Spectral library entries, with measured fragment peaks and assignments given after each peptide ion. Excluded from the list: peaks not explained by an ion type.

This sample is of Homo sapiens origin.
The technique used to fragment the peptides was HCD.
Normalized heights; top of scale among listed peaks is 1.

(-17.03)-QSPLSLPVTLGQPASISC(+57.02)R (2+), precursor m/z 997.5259
* picco 1385.72: 1.00 <y13>
* picco 280.16: 0.93 <internal SPL-18>
* picco 478.23: 0.69 <b5-18>
* picco 790.39: 0.58 <y7>
* picco 975.47: 0.55 <y9>
* picco 296.12: 0.46 <b3>
* picco 409.21: 0.33 <b4>
* picco 1189.60: 0.30 <y11>
* picco 175.12: 0.27 <y1>
* picco 278.11: 0.26 <b3-18>
* picco 381.21: 0.26 <a4>
* picco 591.31: 0.24 <b6-18>
* picco 298.17: 0.24 <internal SPL>
* picco 422.18: 0.20 <y3>
* picco 169.13: 0.18 <internal PV-28>
* picco 596.34: 0.14 <internal PVTLGQ>
* picco 411.26: 0.14 <internal PLSL>
* picco 183.15: 0.13 <internal PL-28>
* picco 622.30: 0.12 <y5>
* picco 211.14: 0.08 <internal PL>
* picco 496.24: 0.08 <b5>
* picco 197.13: 0.08 <internal PV>
* picco 918.45: 0.06 <y8>
* picco 693.36: 0.06 <y13^2+>
* picco 159.08: 0.06 <internal AS>
* picco 201.12: 0.05 <internal LS>
* picco 215.14: 0.05 <internal TL>
Estimated probability: 99%

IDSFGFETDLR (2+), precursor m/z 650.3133
* picco 837.41: 1.00 <y7>
* picco 288.20: 0.63 <y2>
* picco 229.12: 0.56 <b2>
* picco 1071.51: 0.49 <y9>
* picco 1186.54: 0.33 <y10>
* picco 207.11: 0.32 <internal SF-28>
* picco 780.39: 0.28 <y6>
* picco 201.12: 0.27 <a2>
* picco 633.32: 0.27 <y5>
* picco 984.48: 0.27 <y8>
* picco 120.08: 0.26 <immonium F>
* picco 316.15: 0.23 <b3>
* picco 298.14: 0.19 <b3-18>
* picco 504.28: 0.16 <y4>
* picco 175.12: 0.14 <y1>
* picco 235.11: 0.10 <internal SF>
* picco 292.13: 0.06 <internal SFG>
* picco 407.15: 0.05 <internal DSFG>
* picco 203.07: 0.05 <internal DS>
* picco 1168.53: 0.05 <y10-18>
* picco 332.12: 0.04 <internal DSF-18>
* picco 403.23: 0.04 <y3>
* picco 205.10: 0.04 <internal FG>
* picco 615.31: 0.03 <y5-18>
* picco 271.18: 0.03 <y2-17>
* picco 177.10: 0.03 <internal FG-28>
* picco 274.12: 0.02 <internal SFG-18>
* picco 819.41: 0.02 <y7-18>
* picco 334.14: 0.02 <internal GFE>
* picco 1053.50: 0.02 <y9-18>
* picco 277.12: 0.02 <internal FE>
* picco 102.06: 0.02 <immonium E>
* picco 492.74: 0.02 <y8^2+>
* picco 350.13: 0.02 <internal DSF>
* picco 445.21: 0.02 <b4-18>
* picco 386.20: 0.01 <y3-17>
Estimated probability: 99%

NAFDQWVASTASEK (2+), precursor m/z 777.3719
* picco 120.08: 1.00 <immonium F>
* picco 693.34: 0.75 <y7>
* picco 792.41: 0.70 <y8>
* picco 186.09: 0.66 <b2>
* picco 978.49: 0.60 <y9>
* picco 158.09: 0.50 <a2>
* picco 1221.57: 0.49 <y11>
* picco 219.11: 0.45 <internal AF>
* picco 333.16: 0.40 <b3>
* picco 622.30: 0.40 <y6>
* picco 101.07: 0.28 <immonium Q>
* picco 1368.63: 0.17 <y12>
* picco 535.28: 0.14 <y5>
* picco 1106.55: 0.13 <y10>
* picco 191.12: 0.12 <internal AF-28>
* picco 363.19: 0.12 <y3>
* picco 244.09: 0.11 <internal DQ>
* picco 102.06: 0.11 <immonium E>
* picco 434.22: 0.10 <y4>
* picco 316.13: 0.10 <b3-17>
* picco 130.09: 0.09 <y1-17>
* picco 263.10: 0.09 <internal FD>
* picco 147.11: 0.09 <y1>
Estimated probability: 99%